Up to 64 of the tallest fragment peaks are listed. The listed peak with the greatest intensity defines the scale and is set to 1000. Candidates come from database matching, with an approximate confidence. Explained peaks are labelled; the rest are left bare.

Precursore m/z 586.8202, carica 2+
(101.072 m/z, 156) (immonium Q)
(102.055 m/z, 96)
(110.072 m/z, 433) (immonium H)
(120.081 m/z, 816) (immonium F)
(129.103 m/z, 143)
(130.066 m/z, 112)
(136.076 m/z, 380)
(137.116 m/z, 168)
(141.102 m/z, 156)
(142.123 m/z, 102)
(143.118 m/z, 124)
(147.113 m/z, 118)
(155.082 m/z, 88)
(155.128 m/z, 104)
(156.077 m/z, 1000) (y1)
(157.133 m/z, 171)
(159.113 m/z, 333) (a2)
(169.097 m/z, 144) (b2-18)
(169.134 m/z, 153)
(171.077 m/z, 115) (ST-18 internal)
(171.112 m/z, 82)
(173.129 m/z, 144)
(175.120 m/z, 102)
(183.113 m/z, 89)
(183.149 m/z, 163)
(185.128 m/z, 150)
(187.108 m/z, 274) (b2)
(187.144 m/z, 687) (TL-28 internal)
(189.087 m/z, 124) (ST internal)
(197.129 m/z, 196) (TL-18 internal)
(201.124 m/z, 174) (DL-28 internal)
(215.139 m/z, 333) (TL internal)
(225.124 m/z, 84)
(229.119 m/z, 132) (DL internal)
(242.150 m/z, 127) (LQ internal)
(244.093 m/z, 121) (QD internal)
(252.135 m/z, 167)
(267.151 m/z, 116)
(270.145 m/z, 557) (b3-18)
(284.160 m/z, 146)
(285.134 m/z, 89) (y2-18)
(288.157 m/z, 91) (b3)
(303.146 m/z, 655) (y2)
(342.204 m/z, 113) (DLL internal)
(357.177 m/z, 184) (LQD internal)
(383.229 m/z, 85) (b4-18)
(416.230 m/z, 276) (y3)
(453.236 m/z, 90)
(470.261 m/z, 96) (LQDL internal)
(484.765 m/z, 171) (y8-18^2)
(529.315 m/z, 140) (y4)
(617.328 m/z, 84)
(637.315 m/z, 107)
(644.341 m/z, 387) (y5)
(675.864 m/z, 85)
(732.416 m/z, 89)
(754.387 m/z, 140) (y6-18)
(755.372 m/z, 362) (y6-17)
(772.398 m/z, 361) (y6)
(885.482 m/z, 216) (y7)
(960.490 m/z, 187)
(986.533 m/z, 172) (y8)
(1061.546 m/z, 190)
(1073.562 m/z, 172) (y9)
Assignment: VSTLQDLLFH, 0.99
Formula: C54H85N13O16
Theoretical neutral mass: 1171.6237 Da
Backbone bonds with an ion: 9 of 9
Source protein: C-terminal-binding protein 1 (CTBP1, Q13363)
Protein's organism: Homo sapiens
Residues whose order the peaks leave open: none

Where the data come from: Sample origin: Homo sapiens. The sample: material: formalin-fixed paraffin-embedded tumor tissue; clinical group: diffuse large B-cell lymphoma; mixed: patient tumor and super-SILAC cell line standard; extract: tryptic peptides, strong anion exchange fractionation. Precursor fragmentation: HCD.